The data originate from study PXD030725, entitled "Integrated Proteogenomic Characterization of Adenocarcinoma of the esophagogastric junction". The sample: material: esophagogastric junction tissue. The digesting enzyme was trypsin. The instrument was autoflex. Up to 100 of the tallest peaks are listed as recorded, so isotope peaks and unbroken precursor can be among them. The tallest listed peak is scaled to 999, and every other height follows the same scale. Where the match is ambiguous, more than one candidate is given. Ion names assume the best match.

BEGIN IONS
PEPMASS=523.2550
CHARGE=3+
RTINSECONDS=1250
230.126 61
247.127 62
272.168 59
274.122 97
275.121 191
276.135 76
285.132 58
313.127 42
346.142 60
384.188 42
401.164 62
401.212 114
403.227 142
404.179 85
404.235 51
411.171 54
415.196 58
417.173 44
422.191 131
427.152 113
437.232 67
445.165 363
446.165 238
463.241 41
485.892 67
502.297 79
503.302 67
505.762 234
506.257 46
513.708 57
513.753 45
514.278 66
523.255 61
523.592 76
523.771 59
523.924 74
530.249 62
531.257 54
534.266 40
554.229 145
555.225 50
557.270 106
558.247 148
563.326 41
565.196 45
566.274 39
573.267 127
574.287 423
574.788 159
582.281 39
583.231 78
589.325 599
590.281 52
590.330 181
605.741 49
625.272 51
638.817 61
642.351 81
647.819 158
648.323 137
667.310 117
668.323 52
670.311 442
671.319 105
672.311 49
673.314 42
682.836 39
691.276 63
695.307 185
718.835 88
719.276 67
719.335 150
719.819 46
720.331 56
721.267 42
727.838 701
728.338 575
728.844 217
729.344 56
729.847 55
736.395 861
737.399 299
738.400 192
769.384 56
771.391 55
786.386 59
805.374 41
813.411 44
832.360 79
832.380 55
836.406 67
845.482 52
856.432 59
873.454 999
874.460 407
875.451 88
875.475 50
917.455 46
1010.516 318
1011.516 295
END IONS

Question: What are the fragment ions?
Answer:
ion	m/z
y3+ +VER	403.227
y4+ +V	502.297
y5+ +S	589.325
y6+ +F	736.395
y7+ +H	873.454
y7++	437.232
y8+ +H	1010.516
y8++	505.762
y9++ +H	574.287
y10++ +F	647.819
y11++ +C[+57.0215]	727.838
b2+ +IC[+57.0215]	274.122
b4+ +FH	558.247
b5+ +H	695.307
b6+ +H	832.360
y7-NH3+	856.432
y10-H2O++	638.817
y11-H2O++	718.835
y11-NH3++	719.335
a4+	530.249
a5+	667.310
prec+++	523.255
internal HH	275.121
internal FH	285.132
internal FHH	422.191
internal C[+57.0215]FH	445.165
prec+++ 13C	523.592
prec+++ 13C2	523.924
y9++ 13C	574.788
y5+ 13C	590.330
y10++ 13C	648.323
y11++ 13C	728.338
y11++ 13C2	728.844
y11++ 13C3	729.344
y6+ 13C	737.399
y6+ 13C2	738.400
y7+ 13C	874.460
y8+ 13C	1011.516

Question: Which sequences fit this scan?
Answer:
- IC[+57.0215]FHHHFSVVER | 99%

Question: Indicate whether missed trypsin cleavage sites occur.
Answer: Missed cleavages: none.

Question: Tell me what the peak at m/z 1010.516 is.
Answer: Peak at m/z 1010.516, assigned y8+: the last 8 residues (HHFSVVER), charge 1+.

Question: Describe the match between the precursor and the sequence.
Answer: -5.2 ppm, based on a calculated m/z of 523.2577.

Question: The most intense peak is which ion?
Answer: m/z 873.454 is assigned as y7+, that is, the last 7 residues (HFSVVER), charge 1+.